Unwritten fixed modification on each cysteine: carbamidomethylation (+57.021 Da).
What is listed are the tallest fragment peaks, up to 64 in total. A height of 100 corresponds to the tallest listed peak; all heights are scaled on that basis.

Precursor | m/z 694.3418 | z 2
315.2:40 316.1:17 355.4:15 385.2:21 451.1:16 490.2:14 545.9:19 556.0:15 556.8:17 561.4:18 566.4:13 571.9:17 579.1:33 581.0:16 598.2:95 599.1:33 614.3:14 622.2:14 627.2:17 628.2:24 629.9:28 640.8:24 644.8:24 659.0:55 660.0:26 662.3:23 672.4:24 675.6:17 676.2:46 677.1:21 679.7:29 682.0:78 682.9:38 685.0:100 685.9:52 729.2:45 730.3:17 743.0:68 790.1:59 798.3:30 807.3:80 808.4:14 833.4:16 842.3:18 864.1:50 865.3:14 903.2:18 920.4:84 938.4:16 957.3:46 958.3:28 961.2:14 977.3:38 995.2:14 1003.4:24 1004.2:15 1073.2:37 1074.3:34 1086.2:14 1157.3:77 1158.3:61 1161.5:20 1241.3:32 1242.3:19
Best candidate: MVAEDLMPWPAK [0.99]
Modified residues: none; Chemical formula: C63H98N14O17S2; Theoretical neutral mass: 1386.6676 Da; Precursor mass error: +1.1 ppm; Explained intensity: 40%; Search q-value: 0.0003; Protein: UTP--glucose-1-phosphate uridylyltransferase (KP509_39G026800, A0A8T2PZY5); Residues: 173-184; Taxon: Ceratopteris richardii; Order not fixed by the main ion series: M1-V2, P8-W9, P10-A11
Identified fragments: 598.2 y5 | 729.2 y6 | 842.3 y7 | 957.3 y8 | 1086.2 y9 | 1157.3 y10 | 579.1 y10²⁺ | 545.9 b5 | 659.0 b6 | 790.1 b7 | 1073.2 b9 | 1241.3 b11 | 685.0 parent-H2O²⁺ | 599.1 y5+i | 660.0 b6+i | 730.3 y6+i | 958.3 y8+i | 1158.3 y10+i | 1242.3 b11+i

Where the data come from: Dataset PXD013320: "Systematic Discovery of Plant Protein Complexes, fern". The sample analysed here came from Ceratopteris richardii. The sample: run type: fraction series; material: frond extract; extract: native extract, size exclusion chromatography. Proteolytic enzyme: trypsin. Measurements were performed with Orbitrap Fusion as the instrument. Fragments were measured at unit resolution, so match them within 0.5 m/z.